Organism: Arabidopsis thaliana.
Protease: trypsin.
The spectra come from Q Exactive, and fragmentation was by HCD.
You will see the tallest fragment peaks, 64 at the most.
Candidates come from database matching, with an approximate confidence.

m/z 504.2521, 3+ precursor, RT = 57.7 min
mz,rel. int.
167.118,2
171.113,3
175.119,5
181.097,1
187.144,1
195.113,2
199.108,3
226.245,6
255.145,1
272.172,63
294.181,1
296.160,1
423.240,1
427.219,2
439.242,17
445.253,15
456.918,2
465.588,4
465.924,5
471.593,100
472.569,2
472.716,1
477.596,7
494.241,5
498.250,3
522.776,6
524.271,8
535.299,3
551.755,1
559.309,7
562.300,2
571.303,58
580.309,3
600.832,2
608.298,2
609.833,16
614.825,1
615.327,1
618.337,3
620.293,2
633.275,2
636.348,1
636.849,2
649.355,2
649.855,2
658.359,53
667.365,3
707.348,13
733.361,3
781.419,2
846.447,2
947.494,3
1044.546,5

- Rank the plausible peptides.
  PPTLDTPRPPS(ph)PR
Match confidence: 99%
Runners-up: -

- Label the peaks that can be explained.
  167.118 a2; 171.113 int. PT-CO; 175.119 y1; 181.097 int. PT-H2O; 195.113 b2; 199.108 int. PT; 255.145 y2-NH3; 272.172 y2; 296.160 b3; 427.219 int. PTLD; 445.253 y8-H3PO4++; 471.593 prec-H3PO4+++; 494.241 y8++; 498.250 prec-H2O+++; 524.271 b5; 535.299 y5-H3PO4; 551.755 y9++; 559.309 y10-H3PO4++; 571.303 b11-H3PO4++; 608.298 y10++; 609.833 y11-H3PO4++; 620.293 b11++; 633.275 y5; 658.359 y12-H3PO4++; 707.348 y12++